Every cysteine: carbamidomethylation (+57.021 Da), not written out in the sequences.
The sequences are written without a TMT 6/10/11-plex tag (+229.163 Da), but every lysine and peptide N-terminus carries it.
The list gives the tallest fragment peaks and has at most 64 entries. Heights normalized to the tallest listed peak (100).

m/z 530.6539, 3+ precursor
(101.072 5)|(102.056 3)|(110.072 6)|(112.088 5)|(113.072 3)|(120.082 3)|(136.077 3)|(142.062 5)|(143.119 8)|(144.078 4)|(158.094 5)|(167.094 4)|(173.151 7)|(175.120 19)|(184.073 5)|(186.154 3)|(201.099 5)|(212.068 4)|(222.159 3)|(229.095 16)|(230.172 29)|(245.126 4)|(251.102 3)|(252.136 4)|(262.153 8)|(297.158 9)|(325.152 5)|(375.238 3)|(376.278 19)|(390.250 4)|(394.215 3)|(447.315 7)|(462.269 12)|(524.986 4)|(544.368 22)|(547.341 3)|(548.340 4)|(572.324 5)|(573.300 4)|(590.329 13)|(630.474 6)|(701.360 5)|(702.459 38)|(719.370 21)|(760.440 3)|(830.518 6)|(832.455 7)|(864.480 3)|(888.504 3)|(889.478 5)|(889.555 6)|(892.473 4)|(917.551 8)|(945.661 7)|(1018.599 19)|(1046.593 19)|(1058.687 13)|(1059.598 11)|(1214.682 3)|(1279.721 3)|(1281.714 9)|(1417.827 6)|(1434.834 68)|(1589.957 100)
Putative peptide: KDQSEPAK (99%)
Molecular formula: C61[13C]12H123N14[15N]3O21
Theoretical neutral mass: 1588.9393 Da
Precursor error: +0.4 ppm
Backbone bonds with an ion: 6 of 7
Source protein: ATP-dependent Clp protease ATP-binding subunit ClpA (clpA, Q0K794)
Residues: 145-152
Measured neutral mass: 1588.940 Da
Interpreted peaks: 376.28 y(1), 447.32 y(2), 544.37 y(3), 760.44 y(5), 888.50 y(6), 702.46 b(2), 830.52 b(3), 917.55 b(4), 1046.59 b(5), 572.32 b(6)^2, 1214.68 b(7), 889.56 a(4), 1018.60 a(5), 524.99 precursor-NH3^3, 1589.96 precursor, 101.07 immonium Q, 102.06 immonium E, 230.17 tag ion

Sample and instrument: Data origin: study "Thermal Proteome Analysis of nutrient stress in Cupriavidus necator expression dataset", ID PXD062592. The origin of the sample is Cupriavidus necator H16. Recorded for this sample: strain: H16; material: cells. Proteins were subjected to digestion with trypsin. The instrument used was Q Exactive. Fragment m/z values are singly charged equivalents where a charge could be assigned, and as recorded otherwise.